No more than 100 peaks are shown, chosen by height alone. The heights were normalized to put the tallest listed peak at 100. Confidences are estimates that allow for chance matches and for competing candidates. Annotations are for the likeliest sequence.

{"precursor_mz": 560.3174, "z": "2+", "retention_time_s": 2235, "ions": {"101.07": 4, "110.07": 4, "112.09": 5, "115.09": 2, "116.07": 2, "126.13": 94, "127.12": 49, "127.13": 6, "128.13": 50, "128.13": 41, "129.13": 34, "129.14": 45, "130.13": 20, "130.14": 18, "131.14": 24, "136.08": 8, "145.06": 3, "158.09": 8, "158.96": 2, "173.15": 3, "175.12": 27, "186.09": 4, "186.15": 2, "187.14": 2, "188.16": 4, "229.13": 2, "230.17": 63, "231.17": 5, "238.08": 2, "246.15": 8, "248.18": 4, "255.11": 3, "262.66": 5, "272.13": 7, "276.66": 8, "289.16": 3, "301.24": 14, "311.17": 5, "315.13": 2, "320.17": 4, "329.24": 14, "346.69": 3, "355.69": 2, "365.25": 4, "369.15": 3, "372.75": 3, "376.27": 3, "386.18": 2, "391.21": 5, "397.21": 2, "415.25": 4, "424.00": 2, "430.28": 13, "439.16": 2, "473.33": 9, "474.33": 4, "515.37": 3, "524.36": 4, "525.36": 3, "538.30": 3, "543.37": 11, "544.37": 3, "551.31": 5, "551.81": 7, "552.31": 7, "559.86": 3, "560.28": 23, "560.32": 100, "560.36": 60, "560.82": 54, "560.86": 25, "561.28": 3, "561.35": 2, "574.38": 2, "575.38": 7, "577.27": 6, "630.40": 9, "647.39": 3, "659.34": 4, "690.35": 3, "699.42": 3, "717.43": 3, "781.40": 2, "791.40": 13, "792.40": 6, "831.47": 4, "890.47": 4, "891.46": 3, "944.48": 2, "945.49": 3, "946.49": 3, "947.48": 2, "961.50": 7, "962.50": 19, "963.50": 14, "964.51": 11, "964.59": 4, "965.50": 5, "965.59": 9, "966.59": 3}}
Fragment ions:
y1 +R 175.12
y2 +N 289.16
y5 +SSN 577.27
y6 +I 690.35
y7 +T 791.40
b1 +[TMT6plex]-V 329.24
b2 +T 430.28
b3 +I 543.37
b4 +S 630.40
b5 +S 717.43
b6 +N 831.47
y1-NH3 158.09
y2-NH3 272.13
y3-NH3 386.18
b5-H2O 699.42
a1 301.24
a3 515.37
parent-H2O²⁺ 551.31
parent-NH3²⁺ 551.81
parent²⁺ 560.32
R-NH3 immonium 112.09
intact tag 230.17
reporter ion 126.13
reporter ion 127.12
reporter ion 127.13
reporter ion 128.13
reporter ion 128.13
reporter ion 129.13
reporter ion 129.14
reporter ion 130.13
reporter ion 130.14
reporter ion 131.14
intact tag 13C 231.17
b3 13C 544.37
parent-NH3²⁺ 13C 552.31
parent²⁺ 13C 560.82
y7 13C 792.40
Leading candidate: [TMT6plex]-VTISSNNR
Confidence in the match: very strong
Modifications: a TMT 6/10/11-plex tag on the N-terminus; Explained intensity: 68%; Cleavages seen: 7 of 7; Source protein: Cytokine receptor-like factor 3 (Crlf3, Q9Z2L7); Species: Mus musculus; Precursor neutral mass: 1118.620 Da

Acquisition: Sample organism: Mus musculus. Conditions of this sample: material: CD4+ T cell blasts; extract: streptavidin affinity purification; mixed: p110δ-AviTag vs control pull-down, unstimulated vs TCR-stimulated. Digestion was done with trypsin. Data were collected with HCD fragmentation on Q Exactive Plus.